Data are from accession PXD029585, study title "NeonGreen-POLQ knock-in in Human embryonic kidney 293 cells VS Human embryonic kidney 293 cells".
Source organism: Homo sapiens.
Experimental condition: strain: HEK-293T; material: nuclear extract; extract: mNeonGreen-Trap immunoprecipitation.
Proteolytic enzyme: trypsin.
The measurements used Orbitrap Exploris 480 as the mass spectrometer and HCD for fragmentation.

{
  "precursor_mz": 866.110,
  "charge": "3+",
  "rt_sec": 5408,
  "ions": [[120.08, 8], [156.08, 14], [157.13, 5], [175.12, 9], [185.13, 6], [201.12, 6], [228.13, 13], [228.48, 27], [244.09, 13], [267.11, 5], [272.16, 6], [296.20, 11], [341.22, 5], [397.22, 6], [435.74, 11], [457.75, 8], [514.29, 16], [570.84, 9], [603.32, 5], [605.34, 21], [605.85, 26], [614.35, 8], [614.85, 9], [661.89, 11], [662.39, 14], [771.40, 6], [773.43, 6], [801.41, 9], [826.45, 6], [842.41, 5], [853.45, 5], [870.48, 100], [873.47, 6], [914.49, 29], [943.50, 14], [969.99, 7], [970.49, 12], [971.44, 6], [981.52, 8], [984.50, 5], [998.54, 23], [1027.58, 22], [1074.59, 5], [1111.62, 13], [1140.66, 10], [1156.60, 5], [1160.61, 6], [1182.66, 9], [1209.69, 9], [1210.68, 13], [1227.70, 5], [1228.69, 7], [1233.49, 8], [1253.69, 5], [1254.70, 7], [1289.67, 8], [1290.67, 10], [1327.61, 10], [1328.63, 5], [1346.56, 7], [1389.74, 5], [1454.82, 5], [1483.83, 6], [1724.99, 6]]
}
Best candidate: GDALEALRASNNDLNVATNFLLQH - 90%
Elemental formula: C111H178N34O38; Monoisotopic mass: 2595.3041 Da; Matched intensity: 15%; Backbone bonds with an ion: 10 of 23; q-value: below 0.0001; Protein match: Ubiquitin-associated domain-containing protein 2 (UBAC2, Q8NBM4); Position in protein: 321-344; Measured neutral mass: 2595.308 Da
Peaks accounted for: {"120.08": "imm(F)", "156.08": "y1", "244.09": "b3", "267.11": "y2-NH3", "397.22": "y3", "771.40": "y6", "826.45": "b8", "943.50": "y8", "970.49": "b19^2", "984.50": "b10", "1156.60": "y10", "1327.61": "b13"}